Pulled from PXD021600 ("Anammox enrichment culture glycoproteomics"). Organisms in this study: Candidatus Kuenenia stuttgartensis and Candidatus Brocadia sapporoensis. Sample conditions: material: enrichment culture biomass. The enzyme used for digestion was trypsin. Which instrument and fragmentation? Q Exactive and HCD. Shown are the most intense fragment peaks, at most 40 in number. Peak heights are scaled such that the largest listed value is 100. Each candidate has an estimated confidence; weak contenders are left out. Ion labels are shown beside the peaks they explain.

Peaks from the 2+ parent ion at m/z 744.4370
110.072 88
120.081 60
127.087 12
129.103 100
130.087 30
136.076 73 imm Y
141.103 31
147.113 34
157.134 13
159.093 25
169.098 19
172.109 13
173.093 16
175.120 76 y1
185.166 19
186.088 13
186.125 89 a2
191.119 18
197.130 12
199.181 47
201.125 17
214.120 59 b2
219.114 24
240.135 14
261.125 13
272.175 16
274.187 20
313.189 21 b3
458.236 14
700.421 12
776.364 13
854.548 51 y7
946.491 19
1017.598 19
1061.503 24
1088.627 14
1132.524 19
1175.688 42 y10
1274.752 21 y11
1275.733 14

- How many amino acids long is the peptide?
  It contains 13 residues.

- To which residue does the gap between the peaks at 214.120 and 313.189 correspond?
  A residue mass of 99.068, that of valine (V), matches the observed gap of 99.069.

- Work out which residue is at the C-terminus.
  Arginine, symbol R.

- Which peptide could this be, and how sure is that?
  NVVSAYPLKEVLR
Certainty: 99%
Also possible: none found